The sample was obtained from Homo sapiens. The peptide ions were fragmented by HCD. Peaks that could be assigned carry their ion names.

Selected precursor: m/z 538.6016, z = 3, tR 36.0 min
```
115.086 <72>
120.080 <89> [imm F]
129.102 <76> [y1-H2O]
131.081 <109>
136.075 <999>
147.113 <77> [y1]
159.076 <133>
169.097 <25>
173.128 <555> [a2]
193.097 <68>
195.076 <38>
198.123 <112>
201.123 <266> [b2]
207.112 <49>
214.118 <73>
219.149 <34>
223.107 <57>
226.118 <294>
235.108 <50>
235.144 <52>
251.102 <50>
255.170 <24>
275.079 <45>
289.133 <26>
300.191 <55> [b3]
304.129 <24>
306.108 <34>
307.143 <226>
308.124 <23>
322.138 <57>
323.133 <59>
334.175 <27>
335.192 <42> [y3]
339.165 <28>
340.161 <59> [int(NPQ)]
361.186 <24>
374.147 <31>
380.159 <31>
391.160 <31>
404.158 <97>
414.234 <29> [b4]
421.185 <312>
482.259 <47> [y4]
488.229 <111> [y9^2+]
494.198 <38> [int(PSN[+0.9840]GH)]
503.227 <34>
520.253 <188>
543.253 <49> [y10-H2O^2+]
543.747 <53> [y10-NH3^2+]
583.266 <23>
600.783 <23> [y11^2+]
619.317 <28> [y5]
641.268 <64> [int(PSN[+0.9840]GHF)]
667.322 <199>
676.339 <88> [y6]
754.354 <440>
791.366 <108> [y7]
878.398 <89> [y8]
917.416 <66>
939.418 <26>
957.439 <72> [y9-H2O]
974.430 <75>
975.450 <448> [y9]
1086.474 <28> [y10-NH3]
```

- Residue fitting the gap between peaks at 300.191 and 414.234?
  A residue mass of 114.043, that of asparagine (N), matches the observed gap of 114.043.

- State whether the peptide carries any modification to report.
  Yes. Modification(s): deamidation on N9.

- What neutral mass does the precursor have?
  1612.783 Da, from (m/z − 1.00728) × 3.

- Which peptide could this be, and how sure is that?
  SLVNPQPSN[+0.9840]GHFSTK
Confidence in the match: very high
Other possibilities: none close

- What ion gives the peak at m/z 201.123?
  m/z 201.123 is labelled b2, which refers to the first 2 residues (SL), charge 1+.

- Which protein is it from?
  Leucine--tRNA ligase, cytoplasmic (LARS1, Q9P2J5), residues 1070 to 1084.

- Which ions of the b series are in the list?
  b2, b3 and b4.

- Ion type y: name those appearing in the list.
  y1, y3, y4, y5, y6, y7, y8, y9 and y11.